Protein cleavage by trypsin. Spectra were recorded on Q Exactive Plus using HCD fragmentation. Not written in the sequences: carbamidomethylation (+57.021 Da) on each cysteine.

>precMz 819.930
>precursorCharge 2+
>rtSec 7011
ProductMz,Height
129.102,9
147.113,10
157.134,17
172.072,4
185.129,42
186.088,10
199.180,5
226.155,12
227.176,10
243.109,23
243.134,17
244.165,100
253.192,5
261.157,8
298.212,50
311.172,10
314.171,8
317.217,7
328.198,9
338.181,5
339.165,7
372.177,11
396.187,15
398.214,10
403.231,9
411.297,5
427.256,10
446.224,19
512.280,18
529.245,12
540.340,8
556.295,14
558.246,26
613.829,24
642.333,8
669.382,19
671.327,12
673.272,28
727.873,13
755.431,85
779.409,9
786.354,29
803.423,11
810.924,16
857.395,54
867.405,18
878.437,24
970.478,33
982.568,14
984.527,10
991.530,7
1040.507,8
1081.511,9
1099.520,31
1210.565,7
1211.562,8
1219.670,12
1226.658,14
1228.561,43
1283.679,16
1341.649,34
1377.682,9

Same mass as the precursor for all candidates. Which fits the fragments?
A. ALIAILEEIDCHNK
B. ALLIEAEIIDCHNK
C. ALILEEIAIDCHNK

C = ALILEEIAIDCHNK. Per candidate, the matched b and y ions number 11 for A, 15 for B and 18 for C.

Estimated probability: 0.99
Marked peaks: 129.102 (y1-H2O), 147.113 (y1), 157.134 (a2), 185.129 (b2), 199.180 (internal LI-CO), 227.176 (internal LI), 243.134 (internal LE), 261.157 (y2), 298.212 (b3), 314.171 (internal EIA), 372.177 (internal LEE), 398.214 (y3), 411.297 (b4), 427.256 (internal EIAI), 540.340 (b5), 558.246 (y4), 669.382 (b6), 671.327 (y11++), 673.272 (y5), 727.873 (y12++), 786.354 (y6), 810.924 (p-H2O++), 857.395 (y7), 970.478 (y8), 1081.511 (y9-H2O), 1099.520 (y9), 1228.561 (y10), 1341.649 (y11)